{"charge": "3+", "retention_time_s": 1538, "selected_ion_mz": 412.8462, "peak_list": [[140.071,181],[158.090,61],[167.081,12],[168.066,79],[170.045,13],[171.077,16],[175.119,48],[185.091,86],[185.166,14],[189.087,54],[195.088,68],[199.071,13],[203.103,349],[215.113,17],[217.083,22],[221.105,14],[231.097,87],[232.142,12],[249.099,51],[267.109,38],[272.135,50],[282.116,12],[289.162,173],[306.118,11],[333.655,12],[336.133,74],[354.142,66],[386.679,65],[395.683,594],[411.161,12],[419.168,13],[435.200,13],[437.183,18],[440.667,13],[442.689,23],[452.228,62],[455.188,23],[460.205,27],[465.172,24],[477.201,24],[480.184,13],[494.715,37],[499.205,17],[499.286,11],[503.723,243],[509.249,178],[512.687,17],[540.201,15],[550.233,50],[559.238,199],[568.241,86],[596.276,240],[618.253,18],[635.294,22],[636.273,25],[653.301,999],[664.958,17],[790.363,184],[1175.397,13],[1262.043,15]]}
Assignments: 175.119 (y1 +R); 232.142 (y2 +G); 289.162 (y3 +G); 452.228 (y4 +Y); 509.249 (y5 +G); 596.276 (y6 +S); 653.301 (y7 +G); 790.363 (y8 +H); 395.683 (y8^2+); 460.205 (y9^2+ +E); 503.723 (y10^2+ +S); 568.241 (y11^2+ +E); 231.097 (b2 +TE); 158.090 (y1-NH3); 215.113 (y2-NH3); 272.135 (y3-NH3); 435.200 (y4-NH3); 635.294 (y7-H2O); 636.273 (y7-NH3); 386.679 (y8-H2O^2+); 494.715 (y10-H2O^2+); 559.238 (y11-H2O^2+); 203.103 (a2); 189.087 (internal ES-CO); 195.088 (internal HG); 199.071 (internal ES-H2O); 217.083 (internal ES); 249.099 (internal EH-H2O); 267.109 (internal EH); 336.133 (internal SEH-H2O); 354.142 (internal SEH); 411.161 (internal SEHG)
Candidates:
1) TESEHGSGYGGR [near certain, 99%]
Chemical formula: C49H73N17O21
Monoisotopic mass: 1235.5167 Da
Precursor mass error: +0.1 ppm
Share of listed intensity explained: 84%
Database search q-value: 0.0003

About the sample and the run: The origin of the sample is Arabidopsis thaliana. Enzyme used for proteolysis: trypsin.